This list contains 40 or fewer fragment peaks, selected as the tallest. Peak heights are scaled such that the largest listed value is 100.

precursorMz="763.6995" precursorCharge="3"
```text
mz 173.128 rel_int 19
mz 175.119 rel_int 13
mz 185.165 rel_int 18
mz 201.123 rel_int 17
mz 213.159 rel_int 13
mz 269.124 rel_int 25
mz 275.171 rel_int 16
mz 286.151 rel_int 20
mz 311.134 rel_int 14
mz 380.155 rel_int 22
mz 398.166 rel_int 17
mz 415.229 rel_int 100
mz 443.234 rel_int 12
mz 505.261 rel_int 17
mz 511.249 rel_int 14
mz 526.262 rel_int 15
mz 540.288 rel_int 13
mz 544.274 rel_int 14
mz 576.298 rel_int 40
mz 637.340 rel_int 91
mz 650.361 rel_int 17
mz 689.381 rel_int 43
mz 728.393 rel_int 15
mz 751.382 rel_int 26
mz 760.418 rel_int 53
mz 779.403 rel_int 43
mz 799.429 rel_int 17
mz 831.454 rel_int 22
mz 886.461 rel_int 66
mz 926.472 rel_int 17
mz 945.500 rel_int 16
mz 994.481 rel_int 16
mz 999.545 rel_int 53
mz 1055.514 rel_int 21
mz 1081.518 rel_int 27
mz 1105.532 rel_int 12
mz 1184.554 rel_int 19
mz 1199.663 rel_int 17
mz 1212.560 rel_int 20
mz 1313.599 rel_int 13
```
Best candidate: ERPGPIEFEEC(cam)NAAIATEGAK
Assignment confidence: near certain
Chemical formula: C97H153N27O35S; Calculated monoisotopic mass: 2288.0743 Da; Source protein: F-BAR domain only protein 2 (FCHO2, A0A671W295); Position in protein: 263-283; Taxon: Sparus aurata; Precursor neutral mass: 2288.077 Da
Annotated peaks: 760.42 (y8) | 779.40 (b7) | 689.38 (y7) | 576.30 (y6) | 269.12 (b2-NH3) | 831.45 (y9) | 1055.51 (b9) | 286.15 (b2) | 1184.55 (b10) | 505.26 (y5) | 926.47 (b8) | 650.36 (b6) | 201.12 (y2-NH3) | 945.50 (y10) | 275.17 (y3) | 1105.53 (y11)

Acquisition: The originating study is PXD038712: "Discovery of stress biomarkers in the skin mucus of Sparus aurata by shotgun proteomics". In terms of species, the sample is from Sparus aurata. Sample conditions: material: skin mucus; treatment: hypoxia. Digestion was done with trypsin. What were the spectra measured on? Q Exactive.